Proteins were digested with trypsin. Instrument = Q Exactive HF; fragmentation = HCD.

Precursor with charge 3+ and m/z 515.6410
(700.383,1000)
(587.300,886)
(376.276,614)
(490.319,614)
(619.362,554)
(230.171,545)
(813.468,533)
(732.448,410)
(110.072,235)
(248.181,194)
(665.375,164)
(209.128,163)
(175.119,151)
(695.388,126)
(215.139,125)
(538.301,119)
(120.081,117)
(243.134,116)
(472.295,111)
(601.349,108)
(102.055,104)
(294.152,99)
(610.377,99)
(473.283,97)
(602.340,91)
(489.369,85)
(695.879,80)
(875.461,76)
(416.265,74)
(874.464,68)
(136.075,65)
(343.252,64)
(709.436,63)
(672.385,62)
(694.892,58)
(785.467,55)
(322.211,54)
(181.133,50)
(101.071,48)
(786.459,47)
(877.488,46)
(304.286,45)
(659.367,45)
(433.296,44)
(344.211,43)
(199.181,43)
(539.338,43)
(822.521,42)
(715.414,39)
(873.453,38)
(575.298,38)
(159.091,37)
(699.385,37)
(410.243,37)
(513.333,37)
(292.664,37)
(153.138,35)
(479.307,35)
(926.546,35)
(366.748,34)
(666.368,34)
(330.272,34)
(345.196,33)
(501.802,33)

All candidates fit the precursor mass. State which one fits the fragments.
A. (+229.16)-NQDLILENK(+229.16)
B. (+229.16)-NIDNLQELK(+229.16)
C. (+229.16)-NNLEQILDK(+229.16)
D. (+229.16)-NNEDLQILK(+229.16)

Option A.

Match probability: 99%
What each peak is:
ion	m/z
imm(Q)	101.071
imm(E)	102.055
internal-LE-CO	215.139
tag ion	230.171
internal-LE	243.134
b1	344.211
y1	376.276
y2	490.319
b3	587.300
y8²⁺	601.349
y3-NH3	602.340
y3	619.362
a4	672.385
b4	700.383
y4-NH3	715.414
y4	732.448
a5	785.467
b5	813.468
b6	926.546